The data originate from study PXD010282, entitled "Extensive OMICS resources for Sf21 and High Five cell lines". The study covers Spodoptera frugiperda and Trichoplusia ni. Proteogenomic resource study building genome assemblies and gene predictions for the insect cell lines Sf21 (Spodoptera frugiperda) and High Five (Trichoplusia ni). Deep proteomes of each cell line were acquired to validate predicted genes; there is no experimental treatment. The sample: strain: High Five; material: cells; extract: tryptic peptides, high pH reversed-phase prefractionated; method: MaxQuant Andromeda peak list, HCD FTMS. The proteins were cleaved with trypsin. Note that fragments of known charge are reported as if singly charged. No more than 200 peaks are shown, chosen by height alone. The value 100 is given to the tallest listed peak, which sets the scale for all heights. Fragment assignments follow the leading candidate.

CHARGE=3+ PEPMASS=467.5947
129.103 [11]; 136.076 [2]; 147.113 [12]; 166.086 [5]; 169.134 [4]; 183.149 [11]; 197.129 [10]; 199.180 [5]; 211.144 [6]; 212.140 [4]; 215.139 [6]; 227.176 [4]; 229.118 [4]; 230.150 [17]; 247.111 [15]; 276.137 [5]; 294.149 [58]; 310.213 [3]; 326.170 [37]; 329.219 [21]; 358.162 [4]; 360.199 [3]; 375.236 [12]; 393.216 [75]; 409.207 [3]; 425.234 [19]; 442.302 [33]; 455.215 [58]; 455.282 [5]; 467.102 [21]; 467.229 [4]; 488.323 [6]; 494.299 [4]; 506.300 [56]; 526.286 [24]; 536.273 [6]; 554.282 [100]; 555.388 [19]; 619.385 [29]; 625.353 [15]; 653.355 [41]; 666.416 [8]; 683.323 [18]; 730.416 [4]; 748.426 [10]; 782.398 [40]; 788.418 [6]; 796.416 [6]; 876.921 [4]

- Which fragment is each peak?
  b5 at 554.282; y3 at 393.216; y2 at 294.149; int. PIDE at 455.215; y4 at 506.300; b6 at 653.355; b7 at 782.398; int. PID at 326.170; y4-CH4SO at 442.302; y5 at 619.385; a5 at 526.286; y3-CH4SO at 329.219; y5-CH4SO at 555.388; b4 at 425.234; int. PIDEVE at 683.323; y2-CH4SO at 230.150; int. VM[+15.9949] at 247.111; a6 at 625.353; y1 at 147.113; int. PI-CO at 183.149; y1-H2O at 129.103; y6 at 748.426; b2 at 197.129; int. PI at 211.144; b5-H2O at 536.273; y2-H2O at 276.137; int. LL-CO at 199.180; int. ID at 229.118; y6-H2O at 730.416; int. LL at 227.176; a2 at 169.134; int. IDE at 358.162; b3 at 310.213

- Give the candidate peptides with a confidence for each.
  #1 VPIDEVELLVM[+15.9949]K: 99%

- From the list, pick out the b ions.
  b2, b3, b4, b5, b6 and b7.